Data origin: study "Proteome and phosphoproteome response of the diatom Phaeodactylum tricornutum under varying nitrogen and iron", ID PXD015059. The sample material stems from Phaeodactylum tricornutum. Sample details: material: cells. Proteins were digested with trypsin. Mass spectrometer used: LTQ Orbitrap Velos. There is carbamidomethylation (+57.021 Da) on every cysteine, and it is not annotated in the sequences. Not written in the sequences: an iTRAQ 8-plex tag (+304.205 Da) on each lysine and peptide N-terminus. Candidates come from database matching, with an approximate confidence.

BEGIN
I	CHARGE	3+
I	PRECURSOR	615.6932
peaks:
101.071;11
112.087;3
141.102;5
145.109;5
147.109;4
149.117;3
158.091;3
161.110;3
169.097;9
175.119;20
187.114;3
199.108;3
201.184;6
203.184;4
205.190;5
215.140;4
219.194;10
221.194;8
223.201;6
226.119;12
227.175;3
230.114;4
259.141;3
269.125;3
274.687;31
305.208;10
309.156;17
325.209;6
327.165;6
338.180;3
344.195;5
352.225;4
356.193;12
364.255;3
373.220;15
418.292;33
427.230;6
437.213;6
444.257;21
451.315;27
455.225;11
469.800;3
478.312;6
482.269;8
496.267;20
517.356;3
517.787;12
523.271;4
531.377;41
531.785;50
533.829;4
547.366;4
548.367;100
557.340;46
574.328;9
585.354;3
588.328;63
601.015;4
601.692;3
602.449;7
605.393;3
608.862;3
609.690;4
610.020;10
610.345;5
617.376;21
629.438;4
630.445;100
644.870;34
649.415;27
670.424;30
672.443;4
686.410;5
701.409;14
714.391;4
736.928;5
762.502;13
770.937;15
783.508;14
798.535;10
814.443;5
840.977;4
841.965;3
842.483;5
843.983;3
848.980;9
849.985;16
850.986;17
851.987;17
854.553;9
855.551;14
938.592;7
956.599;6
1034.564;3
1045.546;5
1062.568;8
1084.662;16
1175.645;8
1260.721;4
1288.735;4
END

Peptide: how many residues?
13 residues long.

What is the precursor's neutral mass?
Multiplying (m/z − 1.00728) by 3 gives a neutral mass of 1844.058 Da.

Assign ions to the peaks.
175.119: y1 +R, 373.220: y3 +PT, 187.114: y3^2, 444.257: y4 +A, 557.340: y5 +L, 670.424: y6 +I, 783.508: y7 +L, 854.553: y8 +A, 714.391: y12^2, 418.292: b1 +L, 352.225: b3^2 +RE, 496.267: b5^2 +CQ, 1062.568: b6 +A, 531.785: b6^2, 1175.645: b7 +L, 588.328: b7^2, 1288.735: b8 +I, 644.870: b8^2, 701.409: b9^2 +L, 736.928: b10^2 +A, 158.091: y1-NH3, 259.141: y2-NH3, 356.193: y3-NH3, 427.230: y4-NH3, 686.410: b3-NH3, 1045.546: b6-NH3, 523.271: b6-NH3^2, 1034.564: a6, 609.690: prec-H2O^3, 610.020: prec-NH3^3, 101.071: imm. Q, 112.087: imm. R-NH3

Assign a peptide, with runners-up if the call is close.
LRECQALILAPTR - confident, 99%

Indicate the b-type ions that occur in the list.
b1, b3, b5, b6, b7, b8, b9 and b10.

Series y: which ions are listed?
y1, y3, y4, y5, y6, y7, y8 and y12.

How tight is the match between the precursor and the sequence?
Calc. m/z 615.6942, error -1.7 ppm.